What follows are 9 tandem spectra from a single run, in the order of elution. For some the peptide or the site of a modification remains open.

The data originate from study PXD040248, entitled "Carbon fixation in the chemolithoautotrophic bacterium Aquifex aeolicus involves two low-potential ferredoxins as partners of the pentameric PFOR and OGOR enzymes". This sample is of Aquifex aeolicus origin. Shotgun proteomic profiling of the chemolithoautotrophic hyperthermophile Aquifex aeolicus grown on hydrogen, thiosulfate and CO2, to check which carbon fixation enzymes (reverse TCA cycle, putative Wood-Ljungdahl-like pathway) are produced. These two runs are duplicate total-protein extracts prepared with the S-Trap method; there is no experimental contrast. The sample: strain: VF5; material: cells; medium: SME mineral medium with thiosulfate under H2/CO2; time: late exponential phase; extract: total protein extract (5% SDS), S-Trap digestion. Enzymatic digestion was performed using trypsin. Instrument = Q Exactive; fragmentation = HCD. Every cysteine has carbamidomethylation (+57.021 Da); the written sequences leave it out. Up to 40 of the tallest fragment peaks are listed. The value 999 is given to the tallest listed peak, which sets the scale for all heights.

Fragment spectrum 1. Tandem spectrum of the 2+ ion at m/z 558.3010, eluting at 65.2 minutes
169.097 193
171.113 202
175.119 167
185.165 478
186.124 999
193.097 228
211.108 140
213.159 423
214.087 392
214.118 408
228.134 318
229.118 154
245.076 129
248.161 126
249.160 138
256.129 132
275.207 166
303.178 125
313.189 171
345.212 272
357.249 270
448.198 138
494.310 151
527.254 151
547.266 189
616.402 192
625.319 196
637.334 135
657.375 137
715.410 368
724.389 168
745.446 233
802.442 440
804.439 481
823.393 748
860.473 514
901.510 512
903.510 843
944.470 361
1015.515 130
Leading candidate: (fo)-NIDEVEIKK
Chance of being right: 0.45
Peak identities:
169.097 193 n/a
171.113 202 n/a
175.119 167 n/a
185.165 478 n/a
186.124 999 n/a
193.097 228 n/a
211.108 140 n/a
213.159 423 n/a
214.087 392 n/a
214.118 408 n/a
228.134 318 a2
229.118 154 n/a
245.076 129 n/a
248.161 126 n/a
249.160 138 n/a
256.129 132 b2
275.207 166 y2
303.178 125 n/a
313.189 171 n/a
345.212 272 n/a
357.249 270 n/a
448.198 138 n/a
494.310 151 n/a
527.254 151 n/a
547.266 189 n/a
616.402 192 y5
625.319 196 n/a
637.334 135 n/a
657.375 137 n/a
715.410 368 n/a
724.389 168 n/a
745.446 233 y6
802.442 440 n/a
804.439 481 n/a
823.393 748 n/a
860.473 514 y7
901.510 512 n/a
903.510 843 n/a
944.470 361 n/a
1015.515 130 n/a

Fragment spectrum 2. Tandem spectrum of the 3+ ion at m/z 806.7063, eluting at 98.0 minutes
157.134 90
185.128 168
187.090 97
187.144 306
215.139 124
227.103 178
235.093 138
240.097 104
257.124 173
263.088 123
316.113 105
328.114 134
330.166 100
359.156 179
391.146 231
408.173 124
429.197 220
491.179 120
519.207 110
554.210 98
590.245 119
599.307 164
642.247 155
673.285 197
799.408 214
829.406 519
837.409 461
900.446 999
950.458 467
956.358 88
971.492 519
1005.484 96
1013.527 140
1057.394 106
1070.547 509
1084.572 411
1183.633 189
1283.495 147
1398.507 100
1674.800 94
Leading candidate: MMQQPEPDDYVIATGETHTVR
Chance of being right: 0.90
Mods: none
Precursor error: -0.9 ppm
Bonds covered: 9 of 20
Protein match: GDP-mannose 4,6-dehydratase (rfbD, O67175)
Protein positions: 234-254
Cleavage: one end was not made by the enzyme
Order taken from the database: P5-E6, P7-Y10, G15-R21
Peak identities:
157.134 90 int(IA-CO)
185.128 168 int(IA)
187.090 97 n/a
187.144 306 n/a
215.139 124 n/a
227.103 178 int(PE)
235.093 138 a2
240.097 104 n/a
257.124 173 int(QQ)
263.088 123 b2
316.113 105 n/a
328.114 134 int(PDD)
330.166 100 n/a
359.156 179 int(ATGE)
391.146 231 b3
408.173 124 n/a
429.197 220 n/a
491.179 120 int(PDDY)
519.207 110 b4
554.210 98 int(PEPDD)
590.245 119 int(PDDYV)
599.307 164 n/a
642.247 155 n/a
673.285 197 n/a
799.408 214 y7
829.406 519 n/a
837.409 461 y15²⁺
900.446 999 y8
950.458 467 y17²⁺
956.358 88 n/a
971.492 519 y9
1005.484 96 y18-H2O²⁺
1013.527 140 n/a
1057.394 106 n/a
1070.547 509 n/a
1084.572 411 y10
1183.633 189 y11
1283.495 147 n/a
1398.507 100 n/a
1674.800 94 n/a

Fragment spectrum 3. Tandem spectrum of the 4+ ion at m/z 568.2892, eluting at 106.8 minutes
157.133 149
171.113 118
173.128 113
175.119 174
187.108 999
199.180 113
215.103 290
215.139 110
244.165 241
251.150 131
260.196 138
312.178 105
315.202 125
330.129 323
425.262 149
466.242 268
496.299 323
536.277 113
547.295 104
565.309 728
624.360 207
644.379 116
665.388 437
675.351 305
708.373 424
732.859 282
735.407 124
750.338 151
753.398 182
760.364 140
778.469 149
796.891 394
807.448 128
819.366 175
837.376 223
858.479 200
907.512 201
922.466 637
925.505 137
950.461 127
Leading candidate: IHSGAVIGADGFGYHITQEGIK
Chance of being right: 0.90
Mods: none
Precursor error: -9.4 ppm
Bonds covered: 9 of 21
Protein match: UDP-3-O-acylglucosamine N-acyltransferase (lpxD, O66817)
Protein positions: 166-187
Order taken from the database: I1-H2, S3-A5, G11-Y14, H15-G20, I21-K22
Peak identities:
157.133 149 n/a
171.113 118 n/a
173.128 113 n/a
175.119 174 n/a
187.108 999 n/a
199.180 113 n/a
215.103 290 n/a
215.139 110 n/a
244.165 241 n/a
251.150 131 b2
260.196 138 y2
312.178 105 n/a
315.202 125 n/a
330.129 323 n/a
425.262 149 n/a
466.242 268 b5
496.299 323 n/a
536.277 113 y9-NH3²⁺
547.295 104 b6-H2O
565.309 728 b6
624.360 207 n/a
644.379 116 n/a
665.388 437 n/a
675.351 305 y12²⁺
708.373 424 n/a
732.859 282 y13²⁺
735.407 124 b8
750.338 151 n/a
753.398 182 n/a
760.364 140 n/a
778.469 149 n/a
796.891 394 y15²⁺
807.448 128 n/a
819.366 175 n/a
837.376 223 n/a
858.479 200 n/a
907.512 201 y8-H2O
922.466 637 n/a
925.505 137 y8
950.461 127 n/a

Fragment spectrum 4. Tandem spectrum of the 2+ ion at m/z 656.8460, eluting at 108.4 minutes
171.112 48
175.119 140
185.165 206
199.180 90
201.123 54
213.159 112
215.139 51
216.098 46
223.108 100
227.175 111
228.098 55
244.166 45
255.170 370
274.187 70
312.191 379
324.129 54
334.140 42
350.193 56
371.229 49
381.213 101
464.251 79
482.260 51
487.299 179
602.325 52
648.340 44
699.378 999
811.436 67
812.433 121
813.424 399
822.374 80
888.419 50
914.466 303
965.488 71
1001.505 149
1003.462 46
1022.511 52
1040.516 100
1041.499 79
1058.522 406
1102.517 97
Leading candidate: (fo)-IIGSTNPDNVVR
Chance of being right: 0.80
Peak identities:
171.112 48 int(IG)
175.119 140 y1
185.165 206 n/a
199.180 90 n/a
201.123 54 n/a
213.159 112 n/a
215.139 51 n/a
216.098 46 int(TN)
223.108 100 n/a
227.175 111 a2
228.098 55 n/a
244.166 45 n/a
255.170 370 b2
274.187 70 y2
312.191 379 b3
324.129 54 n/a
334.140 42 n/a
350.193 56 y6²⁺
371.229 49 n/a
381.213 101 b4-H2O
464.251 79 n/a
482.260 51 b5-H2O
487.299 179 y4
602.325 52 y5
648.340 44 n/a
699.378 999 y6
811.436 67 n/a
812.433 121 n/a
813.424 399 y7
822.374 80 n/a
888.419 50 n/a
914.466 303 y8
965.488 71 n/a
1001.505 149 y9
1003.462 46 n/a
1022.511 52 n/a
1040.516 100 y10-H2O
1041.499 79 y10-NH3
1058.522 406 y10
1102.517 97 n/a

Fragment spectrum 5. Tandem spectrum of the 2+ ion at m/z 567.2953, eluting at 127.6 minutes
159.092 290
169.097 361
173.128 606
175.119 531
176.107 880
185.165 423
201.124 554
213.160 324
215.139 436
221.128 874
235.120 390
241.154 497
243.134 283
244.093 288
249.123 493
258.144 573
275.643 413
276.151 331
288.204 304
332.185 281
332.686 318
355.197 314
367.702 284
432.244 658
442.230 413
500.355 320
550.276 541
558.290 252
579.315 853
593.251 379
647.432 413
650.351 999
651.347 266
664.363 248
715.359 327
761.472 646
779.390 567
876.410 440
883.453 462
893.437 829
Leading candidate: (fo)-VLNEAFGVEK
Chance of being right: 0.75
Peak identities:
159.092 290 n/a
169.097 361 n/a
173.128 606 n/a
175.119 531 n/a
176.107 880 n/a
185.165 423 n/a
201.124 554 n/a
213.160 324 a2
215.139 436 n/a
221.128 874 n/a
235.120 390 n/a
241.154 497 b2
243.134 283 n/a
244.093 288 n/a
249.123 493 n/a
258.144 573 y2-H2O
275.643 413 n/a
276.151 331 y2
288.204 304 n/a
332.185 281 n/a
332.686 318 n/a
355.197 314 b3
367.702 284 n/a
432.244 658 y4
442.230 413 n/a
500.355 320 n/a
550.276 541 n/a
558.290 252 p-H2O²⁺
579.315 853 y5
593.251 379 n/a
647.432 413 n/a
650.351 999 y6
651.347 266 n/a
664.363 248 n/a
715.359 327 n/a
761.472 646 n/a
779.390 567 y7
876.410 440 y8-NH3
883.453 462 n/a
893.437 829 y8

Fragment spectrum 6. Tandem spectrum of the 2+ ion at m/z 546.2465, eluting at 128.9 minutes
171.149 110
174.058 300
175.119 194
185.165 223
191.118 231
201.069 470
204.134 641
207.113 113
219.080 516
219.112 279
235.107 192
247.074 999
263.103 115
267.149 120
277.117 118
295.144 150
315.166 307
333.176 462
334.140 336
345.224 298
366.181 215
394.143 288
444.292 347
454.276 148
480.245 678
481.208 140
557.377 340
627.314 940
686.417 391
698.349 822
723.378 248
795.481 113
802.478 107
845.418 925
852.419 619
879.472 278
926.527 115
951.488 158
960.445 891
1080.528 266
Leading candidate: MDFAFFEGK
Chance of being right: 0.99
Mods: none
Precursor error: -0.8 ppm
Bonds covered: 7 of 8
Protein match: Probable branched-chain-amino-acid aminotransferase (ilvE, O67733)
Protein positions: 7-15
Cleavage: one end was not made by the enzyme
Order taken from the database: G8-K9
Peak identities:
171.149 110 n/a
174.058 300 n/a
175.119 194 n/a
185.165 223 n/a
191.118 231 int(FA-CO)
201.069 470 n/a
204.134 641 y2
207.113 113 n/a
219.080 516 a2
219.112 279 int(FA)
235.107 192 int(DF-CO)
247.074 999 b2
263.103 115 int(DF)
267.149 120 int(FF-CO)
277.117 118 int(FE)
295.144 150 int(FF)
315.166 307 y3-H2O
333.176 462 y3
334.140 336 int(DFA)
345.224 298 n/a
366.181 215 int(FAF)
394.143 288 b3
444.292 347 n/a
454.276 148 n/a
480.245 678 y4
481.208 140 int(DFAF)
557.377 340 n/a
627.314 940 y5
686.417 391 n/a
698.349 822 y6
723.378 248 n/a
795.481 113 n/a
802.478 107 n/a
845.418 925 y7
852.419 619 n/a
879.472 278 n/a
926.527 115 n/a
951.488 158 n/a
960.445 891 y8
1080.528 266 n/a

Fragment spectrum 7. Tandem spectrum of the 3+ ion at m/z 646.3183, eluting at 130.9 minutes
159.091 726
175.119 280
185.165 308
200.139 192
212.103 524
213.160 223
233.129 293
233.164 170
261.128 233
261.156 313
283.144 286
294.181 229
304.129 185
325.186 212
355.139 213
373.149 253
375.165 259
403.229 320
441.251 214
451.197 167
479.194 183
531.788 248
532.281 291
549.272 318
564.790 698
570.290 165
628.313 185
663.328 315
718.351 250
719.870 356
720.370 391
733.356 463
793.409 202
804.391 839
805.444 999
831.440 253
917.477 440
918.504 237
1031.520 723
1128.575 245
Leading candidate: EGYFLVEHELWEAANK as its M+2 isotope
Chance of being right: 0.99
Mods: none
Bonds covered: 8 of 15
Protein match: Amidohydrolase 3 domain-containing protein (aq_1412, O67410)
Protein positions: 86-101
Order taken from the database: E1-Y3, V6-E7, H8-E9, W11-E12, N15-K16
Peak identities:
159.091 726 imm W
175.119 280 n/a
185.165 308 n/a
200.139 192 n/a
212.103 524 n/a
213.160 223 n/a
233.129 293 n/a
233.164 170 n/a
261.128 233 n/a
261.156 313 y2
283.144 286 n/a
294.181 229 n/a
304.129 185 n/a
325.186 212 n/a
355.139 213 n/a
373.149 253 n/a
375.165 259 n/a
403.229 320 y4
441.251 214 n/a
451.197 167 n/a
479.194 183 b4-H2O
531.788 248 n/a
532.281 291 n/a
549.272 318 y9²⁺
564.790 698 n/a
570.290 165 n/a
628.313 185 n/a
663.328 315 y11²⁺
718.351 250 y6
719.870 356 y12²⁺
720.370 391 y12²⁺+i
733.356 463 n/a
793.409 202 y13²⁺
804.391 839 n/a
805.444 999 n/a
831.440 253 y7
917.477 440 n/a
918.504 237 n/a
1031.520 723 n/a
1128.575 245 n/a

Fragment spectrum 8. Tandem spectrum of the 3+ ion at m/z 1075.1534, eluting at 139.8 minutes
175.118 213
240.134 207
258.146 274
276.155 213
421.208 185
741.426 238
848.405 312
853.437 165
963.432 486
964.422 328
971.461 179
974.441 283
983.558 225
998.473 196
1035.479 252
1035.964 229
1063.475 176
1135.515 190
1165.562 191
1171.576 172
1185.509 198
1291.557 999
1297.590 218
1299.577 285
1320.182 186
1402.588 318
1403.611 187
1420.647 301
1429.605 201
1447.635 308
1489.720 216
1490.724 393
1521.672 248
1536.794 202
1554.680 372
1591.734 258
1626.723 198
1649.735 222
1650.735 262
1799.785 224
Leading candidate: YDTGMYFGQVEGVLAATQDNVDSDLQEEK as its M+1 isotope
Chance of being right: 0.60
Peak identities:
175.118 213 n/a
240.134 207 n/a
258.146 274 y2-H2O
276.155 213 y2
421.208 185 n/a
741.426 238 n/a
848.405 312 y7
853.437 165 n/a
963.432 486 y8
964.422 328 n/a
971.461 179 n/a
974.441 283 n/a
983.558 225 n/a
998.473 196 n/a
1035.479 252 n/a
1035.964 229 n/a
1063.475 176 n/a
1135.515 190 n/a
1165.562 191 n/a
1171.576 172 n/a
1185.509 198 n/a
1291.557 999 y11
1297.590 218 n/a
1299.577 285 n/a
1320.182 186 n/a
1402.588 318 y12-NH3
1403.611 187 n/a
1420.647 301 n/a
1429.605 201 b13-H2O
1447.635 308 b13
1489.720 216 n/a
1490.724 393 n/a
1521.672 248 y28-NH3²⁺
1536.794 202 n/a
1554.680 372 n/a
1591.734 258 y14
1626.723 198 n/a
1649.735 222 n/a
1650.735 262 n/a
1799.785 224 n/a

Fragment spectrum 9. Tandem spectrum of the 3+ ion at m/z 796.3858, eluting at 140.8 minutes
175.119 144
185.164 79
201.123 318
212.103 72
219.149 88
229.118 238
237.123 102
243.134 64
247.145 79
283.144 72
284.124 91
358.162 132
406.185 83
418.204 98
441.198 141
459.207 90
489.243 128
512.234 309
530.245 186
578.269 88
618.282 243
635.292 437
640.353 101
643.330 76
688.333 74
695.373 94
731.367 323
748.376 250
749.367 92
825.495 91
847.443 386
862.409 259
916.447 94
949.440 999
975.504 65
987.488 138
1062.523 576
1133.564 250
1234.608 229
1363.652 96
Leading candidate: TYTDTVTLDQ(deam)FIADINNQAGGK as its M+1 isotope
Chance of being right: 0.55
Peak identities:
175.119 144 n/a
185.164 79 n/a
201.123 318 n/a
212.103 72 n/a
219.149 88 n/a
229.118 238 n/a
237.123 102 a2
243.134 64 n/a
247.145 79 n/a
283.144 72 n/a
284.124 91 n/a
358.162 132 n/a
406.185 83 n/a
418.204 98 n/a
441.198 141 n/a
459.207 90 n/a
489.243 128 n/a
512.234 309 n/a
530.245 186 n/a
578.269 88 n/a
618.282 243 n/a
635.292 437 n/a
640.353 101 n/a
643.330 76 n/a
688.333 74 y7
695.373 94 n/a
731.367 323 n/a
748.376 250 n/a
749.367 92 n/a
825.495 91 n/a
847.443 386 n/a
862.409 259 n/a
916.447 94 y9
949.440 999 n/a
975.504 65 n/a
987.488 138 y10
1062.523 576 n/a
1133.564 250 n/a
1234.608 229 n/a
1363.652 96 n/a